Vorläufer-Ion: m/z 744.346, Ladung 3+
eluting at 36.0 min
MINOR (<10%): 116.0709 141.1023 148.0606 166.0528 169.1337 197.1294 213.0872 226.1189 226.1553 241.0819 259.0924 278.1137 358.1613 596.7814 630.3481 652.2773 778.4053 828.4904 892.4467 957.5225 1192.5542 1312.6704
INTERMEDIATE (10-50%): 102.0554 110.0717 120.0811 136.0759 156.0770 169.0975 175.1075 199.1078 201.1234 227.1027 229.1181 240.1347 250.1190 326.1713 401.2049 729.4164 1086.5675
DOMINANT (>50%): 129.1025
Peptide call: NYKVEEEFPDLSKHNNHM
Confidence: 0.60
Precursor neutral mass: 2230.016 Da
Fragment annotation:
  1192.55 y10
  596.78 y10^2+
  278.11 b2
  250.12 a2
  102.06 immonium E
  110.07 immonium H
  120.08 immonium F
  136.08 immonium Y

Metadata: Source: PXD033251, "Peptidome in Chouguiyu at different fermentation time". Species sampled: Siniperca chuatsi. The peptides were measured without protease digestion. Mass spectrometer: Q Exactive HF. Fragmentation method: HCD.